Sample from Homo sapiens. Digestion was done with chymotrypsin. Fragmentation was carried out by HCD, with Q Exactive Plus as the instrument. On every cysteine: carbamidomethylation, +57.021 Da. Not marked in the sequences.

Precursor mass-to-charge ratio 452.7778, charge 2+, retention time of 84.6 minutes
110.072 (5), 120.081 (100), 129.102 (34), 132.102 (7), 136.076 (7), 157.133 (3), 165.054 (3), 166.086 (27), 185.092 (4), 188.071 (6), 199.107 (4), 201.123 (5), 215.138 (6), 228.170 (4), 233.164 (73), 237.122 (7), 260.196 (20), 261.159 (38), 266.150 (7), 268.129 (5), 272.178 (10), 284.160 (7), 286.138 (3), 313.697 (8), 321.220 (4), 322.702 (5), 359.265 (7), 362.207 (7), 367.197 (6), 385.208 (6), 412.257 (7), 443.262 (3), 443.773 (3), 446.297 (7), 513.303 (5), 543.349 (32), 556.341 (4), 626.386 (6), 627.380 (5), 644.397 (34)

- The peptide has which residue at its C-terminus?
  L/I (leucine or isoleucine).

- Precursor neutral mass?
  By the relation M = (m/z − 1.00728) × 2, M is 903.541 Da.

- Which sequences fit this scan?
  FLTPSVKL, 0.99

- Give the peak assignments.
  m/z 120.081: immonium F
m/z 132.102: y1
m/z 185.092: internal PS
m/z 199.107: internal TP
m/z 215.138: y4-NH3 2+
m/z 228.170: internal VK
m/z 233.164: a2
m/z 260.196: y2
m/z 261.159: b2
m/z 266.150: internal PSV-H2O
m/z 268.129: internal TPS-H2O
m/z 272.178: y5 2+
m/z 284.160: internal PSV
m/z 286.138: internal TPS
m/z 313.697: y6-H2O 2+
m/z 322.702: y6 2+
m/z 359.265: y3
m/z 362.207: b3
m/z 385.208: internal TPSV
m/z 412.257: internal PSVK
m/z 443.773: prec-H2O 2+
m/z 446.297: y4
m/z 543.349: y5
m/z 626.386: y6-H2O
m/z 644.397: y6

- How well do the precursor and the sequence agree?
  The calculated m/z equals 452.7788; accordingly, the error equals -2.1 ppm.

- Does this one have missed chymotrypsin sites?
  2 in total, after F1 and L2.

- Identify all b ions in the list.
  b2 and b3.